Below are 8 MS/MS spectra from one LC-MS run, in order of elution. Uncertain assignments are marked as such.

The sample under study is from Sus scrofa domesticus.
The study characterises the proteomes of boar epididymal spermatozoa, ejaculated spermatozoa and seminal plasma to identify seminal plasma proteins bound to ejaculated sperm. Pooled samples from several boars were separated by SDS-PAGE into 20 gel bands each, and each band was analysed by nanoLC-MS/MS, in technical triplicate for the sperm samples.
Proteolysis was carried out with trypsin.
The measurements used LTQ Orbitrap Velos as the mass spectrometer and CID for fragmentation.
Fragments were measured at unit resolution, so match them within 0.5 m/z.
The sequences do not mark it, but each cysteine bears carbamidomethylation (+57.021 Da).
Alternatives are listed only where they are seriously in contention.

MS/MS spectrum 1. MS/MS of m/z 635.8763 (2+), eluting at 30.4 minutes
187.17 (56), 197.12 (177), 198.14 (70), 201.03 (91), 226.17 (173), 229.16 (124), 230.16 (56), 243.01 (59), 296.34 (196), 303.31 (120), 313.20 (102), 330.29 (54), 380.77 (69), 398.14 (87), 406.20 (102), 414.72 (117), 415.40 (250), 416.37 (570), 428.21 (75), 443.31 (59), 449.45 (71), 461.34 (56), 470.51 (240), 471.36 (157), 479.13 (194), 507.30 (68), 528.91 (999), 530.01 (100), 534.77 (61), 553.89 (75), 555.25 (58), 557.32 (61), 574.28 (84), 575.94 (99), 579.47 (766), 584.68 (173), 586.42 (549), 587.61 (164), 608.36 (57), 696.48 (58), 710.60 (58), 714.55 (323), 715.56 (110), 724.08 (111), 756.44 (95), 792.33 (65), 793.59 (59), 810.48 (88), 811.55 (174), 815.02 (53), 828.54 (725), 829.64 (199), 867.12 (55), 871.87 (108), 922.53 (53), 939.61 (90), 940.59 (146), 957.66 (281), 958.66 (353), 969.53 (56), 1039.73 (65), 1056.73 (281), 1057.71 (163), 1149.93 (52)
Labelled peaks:
303.31,y2+ +KR
416.37,y3+ +L
586.42,y5+ +GI
714.55,y6+ +Q
828.54,y7+ +N
957.66,y8+ +E
1056.73,y9+ +V
528.91,y9++
579.47,y10++ +T
443.31,b4+
557.32,b5+ +N
696.48,y6-H2O+
811.55,y7-NH3+
939.61,y8-H2O+
470.51,y8-H2O++
1039.73,y9-NH3+
197.12,b2-H2O+
296.34,b3-H2O+
187.17,a2+
940.59,y8-NH3+ or a9+
587.61,y5+ 13C
715.56,y6+ 13C
829.64,y7+ 13C
1057.71,y9+ 13C
Best match: ITVENQGILKR [0.99]
Error: -1.9 ppm | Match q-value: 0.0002

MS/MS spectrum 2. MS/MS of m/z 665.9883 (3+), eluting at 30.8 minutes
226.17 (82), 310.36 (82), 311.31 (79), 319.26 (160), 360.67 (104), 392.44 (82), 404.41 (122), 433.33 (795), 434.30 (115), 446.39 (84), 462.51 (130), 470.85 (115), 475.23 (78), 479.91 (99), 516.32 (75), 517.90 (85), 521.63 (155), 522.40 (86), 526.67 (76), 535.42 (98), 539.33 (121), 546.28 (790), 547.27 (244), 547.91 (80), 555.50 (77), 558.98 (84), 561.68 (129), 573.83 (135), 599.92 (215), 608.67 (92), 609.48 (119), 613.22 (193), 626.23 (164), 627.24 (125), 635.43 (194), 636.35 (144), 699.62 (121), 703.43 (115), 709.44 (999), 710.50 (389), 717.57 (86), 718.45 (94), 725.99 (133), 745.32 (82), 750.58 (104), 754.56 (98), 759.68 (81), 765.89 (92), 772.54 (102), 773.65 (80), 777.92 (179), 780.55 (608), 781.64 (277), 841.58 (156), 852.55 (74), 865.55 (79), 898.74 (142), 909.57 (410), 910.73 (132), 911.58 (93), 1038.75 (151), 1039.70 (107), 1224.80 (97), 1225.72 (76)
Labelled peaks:
319.26,y3+ +SGR
433.33,y4+ +N
546.28,y5+ +I
709.44,y6+ +Y
780.55,y7+ +A
909.57,y8+ +E
1224.80,y10+ +WE
613.22,y10++
841.58,y14++
561.68,y14+++
898.74,y15++ +N
772.54,b7+
479.91,b8++ +W
725.99,b12++
539.33,b5-H2O+
754.56,b7-H2O+
470.85,b8-H2O++
535.42,b9-H2O++
635.43,b11-H2O++
434.30,y4+ 13C
547.27,y5+ 13C
710.50,y6+ 13C
781.64,y7+ 13C
910.73,y8+ 13C
1225.72,y10+ 13C
Best match: EANKNSKWEEAYINSGR [0.99]
Error: -0.8 ppm | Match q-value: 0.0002

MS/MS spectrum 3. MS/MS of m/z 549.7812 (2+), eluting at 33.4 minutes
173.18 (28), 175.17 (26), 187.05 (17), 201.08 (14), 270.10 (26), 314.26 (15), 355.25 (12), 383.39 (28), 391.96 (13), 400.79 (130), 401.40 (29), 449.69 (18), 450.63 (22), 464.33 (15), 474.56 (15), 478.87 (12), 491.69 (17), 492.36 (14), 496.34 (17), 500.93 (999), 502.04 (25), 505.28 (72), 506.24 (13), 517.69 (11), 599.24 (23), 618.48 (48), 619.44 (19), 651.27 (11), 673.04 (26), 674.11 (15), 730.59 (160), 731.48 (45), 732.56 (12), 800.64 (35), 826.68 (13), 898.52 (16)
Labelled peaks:
175.17,y1+ +R
173.18,a2+
Best match: SLVHGNVCGR [0.15]; CEPGGPRLGR [0.10]
The fragments do not clearly separate these candidates.

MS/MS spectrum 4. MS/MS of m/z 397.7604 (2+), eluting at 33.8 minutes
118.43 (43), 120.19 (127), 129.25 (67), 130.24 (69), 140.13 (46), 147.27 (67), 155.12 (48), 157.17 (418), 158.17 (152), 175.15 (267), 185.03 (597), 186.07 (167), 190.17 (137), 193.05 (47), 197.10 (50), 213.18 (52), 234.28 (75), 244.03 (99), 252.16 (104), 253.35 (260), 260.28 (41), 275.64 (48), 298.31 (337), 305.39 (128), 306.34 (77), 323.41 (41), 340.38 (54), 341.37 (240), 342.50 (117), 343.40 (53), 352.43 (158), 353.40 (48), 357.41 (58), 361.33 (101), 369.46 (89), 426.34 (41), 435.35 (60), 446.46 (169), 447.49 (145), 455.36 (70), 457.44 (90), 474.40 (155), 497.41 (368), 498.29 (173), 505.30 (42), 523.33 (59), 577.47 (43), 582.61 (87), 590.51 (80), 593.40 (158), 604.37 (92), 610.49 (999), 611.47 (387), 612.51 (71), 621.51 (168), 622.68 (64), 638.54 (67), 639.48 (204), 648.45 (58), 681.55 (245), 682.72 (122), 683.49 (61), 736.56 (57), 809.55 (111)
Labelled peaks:
147.27,y1+ +K
341.37,y3+ +PP
497.41,y5+ +VG
610.49,y6+ +I
681.55,y7+ +A
185.03,b2+ +IA
298.31,b3+ +I
648.45,b7+
129.25,y1-H2O+
130.24,y1-NH3+
157.17,a2+
611.47,y6+ 13C
682.72,y7+ 13C
Best match: IAIVGPPK [0.99]
Error: +0.1 ppm | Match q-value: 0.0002

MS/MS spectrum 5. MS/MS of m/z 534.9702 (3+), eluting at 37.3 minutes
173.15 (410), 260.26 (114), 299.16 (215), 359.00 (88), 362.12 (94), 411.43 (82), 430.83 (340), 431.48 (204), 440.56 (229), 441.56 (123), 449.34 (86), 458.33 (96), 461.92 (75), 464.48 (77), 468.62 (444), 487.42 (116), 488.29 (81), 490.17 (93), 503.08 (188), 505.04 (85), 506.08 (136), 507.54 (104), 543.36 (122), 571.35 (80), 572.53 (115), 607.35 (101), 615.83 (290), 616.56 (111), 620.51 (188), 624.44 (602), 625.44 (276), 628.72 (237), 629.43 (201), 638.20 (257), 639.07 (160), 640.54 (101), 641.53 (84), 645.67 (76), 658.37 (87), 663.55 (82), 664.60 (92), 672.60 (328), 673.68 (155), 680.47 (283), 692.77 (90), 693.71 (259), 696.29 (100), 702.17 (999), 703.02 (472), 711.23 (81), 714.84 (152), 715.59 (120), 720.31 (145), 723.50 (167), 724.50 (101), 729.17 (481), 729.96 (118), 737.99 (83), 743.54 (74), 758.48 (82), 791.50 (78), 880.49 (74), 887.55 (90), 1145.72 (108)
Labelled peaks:
260.26,y2+ +IK
487.42,y4+ +NL
624.44,y5+ +H
723.50,y6+ +V
430.83,y7++ +H
1145.72,y10+ +LGD
638.20,y11++ +E
702.17,y12++ +K
468.62,y12+++
758.48,y13++ +I
458.33,b4+
571.35,b5+ +L
743.54,b7+ +GD
880.49,b8+ +H
490.17,b9++ +V
615.83,b11++ +HN
672.60,b12++ +L
729.17,b13++ +I
663.55,b12-H2O++
173.15,a2+
625.44,y5+ 13C
724.50,y6+ 13C
Best match: SIKELGDHVHNLIK [0.99]
Error: -0.1 ppm | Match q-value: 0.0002

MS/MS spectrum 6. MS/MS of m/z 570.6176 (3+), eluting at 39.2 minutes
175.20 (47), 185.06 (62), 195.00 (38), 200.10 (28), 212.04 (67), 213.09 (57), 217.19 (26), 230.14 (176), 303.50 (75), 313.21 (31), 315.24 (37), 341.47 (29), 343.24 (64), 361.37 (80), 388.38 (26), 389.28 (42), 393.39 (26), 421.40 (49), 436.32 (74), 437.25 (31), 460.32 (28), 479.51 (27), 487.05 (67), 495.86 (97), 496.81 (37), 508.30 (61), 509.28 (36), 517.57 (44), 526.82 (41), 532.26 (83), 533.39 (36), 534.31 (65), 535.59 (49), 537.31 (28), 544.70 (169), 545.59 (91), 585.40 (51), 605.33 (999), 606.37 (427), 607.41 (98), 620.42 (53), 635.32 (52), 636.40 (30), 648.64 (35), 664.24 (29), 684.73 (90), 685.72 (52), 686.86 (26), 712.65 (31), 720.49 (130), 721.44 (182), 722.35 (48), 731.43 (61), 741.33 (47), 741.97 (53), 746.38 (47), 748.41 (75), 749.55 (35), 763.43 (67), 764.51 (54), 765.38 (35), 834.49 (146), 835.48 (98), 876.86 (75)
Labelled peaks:
175.20,y1+ +R
361.37,y2+ +W
508.30,y3+ +F
605.33,y4+ +P
720.49,y5+ +D
834.49,y6+ +N
620.42,y9++ +NYK
684.73,y10++ +K
230.14,b2+ +DN
585.40,b5+ +IKN
748.41,b6+ +Y
495.86,b8++ +KN
315.24,a3+
544.70,b9-H2O++ or b9-NH3++
606.37,y4+ 13C
749.55,b6+ 13C
835.48,y6+ 13C
Best match: DNIKNYKNDPFWR [0.99]
Error: -0.7 ppm | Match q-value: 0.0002

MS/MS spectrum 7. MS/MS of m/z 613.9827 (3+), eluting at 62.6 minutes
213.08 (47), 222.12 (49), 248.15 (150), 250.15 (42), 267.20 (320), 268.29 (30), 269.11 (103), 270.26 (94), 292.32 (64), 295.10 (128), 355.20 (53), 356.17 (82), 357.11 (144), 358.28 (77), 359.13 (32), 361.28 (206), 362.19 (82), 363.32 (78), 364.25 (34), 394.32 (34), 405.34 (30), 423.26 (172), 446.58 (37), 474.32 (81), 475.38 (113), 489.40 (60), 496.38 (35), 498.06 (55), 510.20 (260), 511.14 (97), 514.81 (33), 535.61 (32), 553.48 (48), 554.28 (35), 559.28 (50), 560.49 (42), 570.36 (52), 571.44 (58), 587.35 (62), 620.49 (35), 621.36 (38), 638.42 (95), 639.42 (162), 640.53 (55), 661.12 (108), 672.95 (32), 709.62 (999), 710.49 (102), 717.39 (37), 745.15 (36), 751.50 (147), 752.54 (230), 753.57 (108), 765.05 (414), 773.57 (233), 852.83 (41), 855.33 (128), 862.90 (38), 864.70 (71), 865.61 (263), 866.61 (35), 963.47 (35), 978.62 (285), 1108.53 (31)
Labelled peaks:
620.49,y5+
489.40,y8++ +DEI
661.12,y11++ +LTE
709.62,y12++ +P
773.57,y13++ +Q
855.33,y14++ +Y
295.10,b2+ +MY
423.26,b3+ +Q
978.62,b8+
639.42,b11++ +EIG
717.39,b6-NH3+
267.20,a2+
Best match: MYQPLTEDEIGLFKR [0.99]
Error: +1.4 ppm | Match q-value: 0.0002

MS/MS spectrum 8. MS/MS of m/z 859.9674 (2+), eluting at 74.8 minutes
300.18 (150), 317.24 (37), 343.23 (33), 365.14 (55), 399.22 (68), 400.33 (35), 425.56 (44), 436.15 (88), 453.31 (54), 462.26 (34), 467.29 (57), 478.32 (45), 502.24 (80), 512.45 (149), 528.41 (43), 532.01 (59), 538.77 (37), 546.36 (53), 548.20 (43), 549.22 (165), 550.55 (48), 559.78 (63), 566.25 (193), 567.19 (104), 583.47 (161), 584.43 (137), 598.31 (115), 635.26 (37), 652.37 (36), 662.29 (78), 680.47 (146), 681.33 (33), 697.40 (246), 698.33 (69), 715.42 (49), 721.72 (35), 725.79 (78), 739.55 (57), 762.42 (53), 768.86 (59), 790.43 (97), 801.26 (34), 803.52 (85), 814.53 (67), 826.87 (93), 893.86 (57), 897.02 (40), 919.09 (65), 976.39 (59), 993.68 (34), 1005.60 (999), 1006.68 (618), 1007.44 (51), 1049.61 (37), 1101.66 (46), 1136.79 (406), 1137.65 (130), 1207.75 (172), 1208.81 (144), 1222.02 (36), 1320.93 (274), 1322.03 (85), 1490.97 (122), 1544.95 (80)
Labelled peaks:
1005.60,y9+
1136.79,y10+ +M
1207.75,y11+ +A
1320.93,y12+ +I
1490.97,y14+ +AV
300.18,b3+ +NNA
399.22,b4+ +V
512.45,b5+ +I
583.47,b6+ +A
1544.95,b15+
697.40,b7-NH3+
698.33,b7-NH3+ 13C
1006.68,y9+ 13C
1137.65,y10+ 13C
1208.81,y11+ 13C
1322.03,y12+ 13C
Best match: NNAVIAMPSTYLGLVR [0.90]
Error: +1.0 ppm | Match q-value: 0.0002